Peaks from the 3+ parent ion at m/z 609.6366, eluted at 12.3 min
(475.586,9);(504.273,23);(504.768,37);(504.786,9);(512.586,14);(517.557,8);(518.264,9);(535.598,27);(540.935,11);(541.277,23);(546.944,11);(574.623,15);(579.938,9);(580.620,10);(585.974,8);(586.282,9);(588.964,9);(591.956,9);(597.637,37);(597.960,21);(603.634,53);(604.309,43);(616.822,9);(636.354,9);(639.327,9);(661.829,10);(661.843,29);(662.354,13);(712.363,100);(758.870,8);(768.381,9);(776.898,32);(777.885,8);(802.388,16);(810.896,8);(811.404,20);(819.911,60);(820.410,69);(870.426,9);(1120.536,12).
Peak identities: 504.273 y8 2+, 546.944 y14 3+, 603.634 precursor-H2O 3+, 661.843 y11 2+, 712.363 y12 2+, 758.870 b14-NH3 2+, 810.896 y14-H2O 2+, 811.404 y14-NH3 2+, 819.911 y14 2+, 820.410 y14 2+ 13C, 870.426 y15 2+
Call: STSQTTVDSREVKNFQ (90%)
Mods: none
Chemical formula: C75H123N23O30
Theoretical neutral mass: 1825.8806 Da
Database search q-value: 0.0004
Protein: Ubiquinone biosynthesis O-methyltransferase, mitochondrial (Coq3, Q8BMS4)
Protein's organism: Mus musculus
Order not shown by the fragments: S3-Q4, T6-D8, S9-Q16

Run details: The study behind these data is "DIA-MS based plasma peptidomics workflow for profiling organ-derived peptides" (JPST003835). This one is from Mus musculus. Recorded for this sample: material: liver; extract: endogenous peptide extract. The analysis was done without digesting the sample with a protease. The instrument used was timsTOF HT.